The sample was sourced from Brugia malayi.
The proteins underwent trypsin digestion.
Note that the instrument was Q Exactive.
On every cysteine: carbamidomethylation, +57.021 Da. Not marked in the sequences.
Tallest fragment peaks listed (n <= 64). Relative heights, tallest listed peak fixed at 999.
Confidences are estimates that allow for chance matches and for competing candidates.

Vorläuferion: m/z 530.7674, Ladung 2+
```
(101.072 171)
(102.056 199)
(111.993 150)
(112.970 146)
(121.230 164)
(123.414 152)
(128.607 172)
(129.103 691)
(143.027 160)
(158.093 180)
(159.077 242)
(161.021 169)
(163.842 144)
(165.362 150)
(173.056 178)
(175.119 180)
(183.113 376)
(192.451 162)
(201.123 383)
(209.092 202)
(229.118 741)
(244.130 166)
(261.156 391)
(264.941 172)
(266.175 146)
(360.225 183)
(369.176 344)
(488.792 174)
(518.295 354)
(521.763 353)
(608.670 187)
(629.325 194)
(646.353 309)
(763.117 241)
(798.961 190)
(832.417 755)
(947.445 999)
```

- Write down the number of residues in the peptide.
  It has 10 residues.

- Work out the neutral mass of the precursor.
  1059.520 Da, from (m/z − 1.00728) × 2.

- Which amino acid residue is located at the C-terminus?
  That is lysine (K).

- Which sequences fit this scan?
  * LDGEQSAVNK	near certain

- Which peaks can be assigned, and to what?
  Imm-Q 101.072
Imm-E 102.056
y1-H2O 129.103
SA internal 159.077
DG internal 173.056
a2 201.123
b2 229.118
y2-NH3 244.130
y2 261.156
y3 360.225
y5 518.295
prec-H2O^2 521.763
y6-NH3 629.325
y6 646.353
y8 832.417
y9 947.445

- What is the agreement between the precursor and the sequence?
  Using the theoretical m/z of 530.7671, one obtains an error of +0.6 ppm.

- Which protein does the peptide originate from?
  BMA-MYO-3 (Bma-myo-3, A0A1P6BIP7), residues 1108 to 1117.